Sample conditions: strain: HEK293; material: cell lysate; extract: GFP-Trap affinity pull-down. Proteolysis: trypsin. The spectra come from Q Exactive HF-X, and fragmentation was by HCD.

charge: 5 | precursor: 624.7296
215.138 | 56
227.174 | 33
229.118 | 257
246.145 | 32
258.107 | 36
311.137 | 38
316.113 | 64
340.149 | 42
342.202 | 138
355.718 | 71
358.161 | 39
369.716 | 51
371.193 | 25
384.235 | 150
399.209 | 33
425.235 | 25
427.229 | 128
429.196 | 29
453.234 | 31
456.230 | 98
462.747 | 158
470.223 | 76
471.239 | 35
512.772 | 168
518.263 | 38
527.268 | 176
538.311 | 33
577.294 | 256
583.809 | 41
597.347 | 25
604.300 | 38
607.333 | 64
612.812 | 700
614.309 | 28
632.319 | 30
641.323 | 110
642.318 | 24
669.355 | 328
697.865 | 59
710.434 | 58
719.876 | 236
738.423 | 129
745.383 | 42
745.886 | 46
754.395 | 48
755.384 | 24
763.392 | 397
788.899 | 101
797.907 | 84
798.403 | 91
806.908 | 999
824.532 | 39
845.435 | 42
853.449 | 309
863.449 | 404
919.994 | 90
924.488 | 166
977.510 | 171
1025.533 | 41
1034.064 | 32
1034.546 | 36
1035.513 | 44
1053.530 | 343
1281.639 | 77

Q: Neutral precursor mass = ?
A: In daltons, 3118.612, from (m/z − 1.00728) × 5.

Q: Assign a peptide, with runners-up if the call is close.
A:
1) GGLRPGSLDAEIDLLSSTLAELNGGRGHASR	very high, 99%

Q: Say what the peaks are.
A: y5 = 527.268, y8(2+) = 399.209, y9(2+) = 456.230, y10(2+) = 512.772, y11(2+) = 577.294, y12(2+) = 612.812, y13(2+) = 669.355, y14(2+) = 719.876, y15(2+) = 763.392, y16(2+) = 806.908, y17(2+) = 863.449, y18(2+) = 919.994, y19(2+) = 977.510, b4 = 384.235, b6 = 538.311, b8 = 738.423, b8(2+) = 369.716, b9 = 853.449, b9(2+) = 427.229, b10 = 924.488, b10(2+) = 462.747, b11 = 1053.530, b12(2+) = 583.809, b13 = 1281.639, b13(2+) = 641.323, b14(2+) = 697.865, y12-NH3(2+) = 604.300, y16-H2O(2+) = 797.907, y16-NH3(2+) = 798.403, y20-NH3(2+) = 1025.533, b7-H2O = 607.333, b11-H2O = 1035.513, b11-H2O(2+) = 518.263, b13-H2O(2+) = 632.319, a8 = 710.434, internal-TL = 215.138, internal-LL = 227.174, internal-LD = 229.118, internal-DAE = 316.113, internal-EID-H2O = 340.149, internal-IDL = 342.202, internal-EID = 358.161, internal-LDAE = 429.196, internal-PGSLD = 470.223

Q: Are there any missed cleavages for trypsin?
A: Total missed: 1 (after R26).

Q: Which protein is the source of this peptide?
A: Thyroid receptor-interacting protein 6 (TRIP6, Q15654), residues 86 to 116.

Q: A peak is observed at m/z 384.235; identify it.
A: The m/z 384.235 peak is b4, meaning the first 4 residues (GGLR), charge 1+.